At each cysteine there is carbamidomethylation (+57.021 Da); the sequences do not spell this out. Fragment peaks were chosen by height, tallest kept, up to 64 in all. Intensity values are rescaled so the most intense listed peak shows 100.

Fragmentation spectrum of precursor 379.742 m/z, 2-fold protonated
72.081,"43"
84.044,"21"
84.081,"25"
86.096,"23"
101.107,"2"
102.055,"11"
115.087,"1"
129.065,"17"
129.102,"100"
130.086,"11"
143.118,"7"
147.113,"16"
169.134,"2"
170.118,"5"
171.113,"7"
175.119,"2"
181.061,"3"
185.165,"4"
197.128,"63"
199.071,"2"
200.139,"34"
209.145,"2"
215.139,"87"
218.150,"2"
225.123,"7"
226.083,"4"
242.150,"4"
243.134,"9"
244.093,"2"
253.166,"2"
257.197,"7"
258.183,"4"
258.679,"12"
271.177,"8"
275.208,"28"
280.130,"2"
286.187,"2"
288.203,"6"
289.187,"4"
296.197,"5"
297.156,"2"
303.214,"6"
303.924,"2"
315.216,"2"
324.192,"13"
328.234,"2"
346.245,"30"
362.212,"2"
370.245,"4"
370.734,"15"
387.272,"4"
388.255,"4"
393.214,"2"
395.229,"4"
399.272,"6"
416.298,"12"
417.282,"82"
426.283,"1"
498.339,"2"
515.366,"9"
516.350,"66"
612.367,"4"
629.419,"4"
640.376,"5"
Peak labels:
147.113	y1 +K
275.208	y2 +K
346.245	y3 +A
417.282	y4 +A
209.145	y4++
516.350	y5 +V
258.679	y5++
243.134	b2 +EI
612.367	b6
129.102	y1-H2O
130.086	y1-NH3
257.197	y2-H2O
258.183	y2-NH3
328.234	y3-H2O
399.272	y4-H2O
225.123	b2-H2O
324.192	b3-H2O
395.229	b4-H2O
102.055	a1
215.139	a2
370.734	p-H2O++
143.118	internal-VA-CO
171.113	internal-VA
200.139	internal-AK
242.150	internal-VAA
271.177	internal-AAK
370.245	internal-VAAK
72.081	immonium V
84.044	immonium E-H2O
84.081	immonium K-NH3
86.096	immonium L/I
101.107	immonium K
Possible peptides:
* EIVAAKK | 99%
Mods: none
Molecular formula: C34H63N9O10
Monoisotopic mass: 757.4698 Da
Matched intensity: 79%
Backbone bonds with an ion: 5 of 6
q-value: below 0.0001
Measured neutral mass: 757.469 Da
Order taken from the database: E1-I2

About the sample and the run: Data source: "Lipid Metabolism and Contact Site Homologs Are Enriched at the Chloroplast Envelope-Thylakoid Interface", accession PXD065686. Sampled organism(s): Lathyrus oleraceus. The proteins had been digested by trypsin. MS instrument: Orbitrap Eclipse.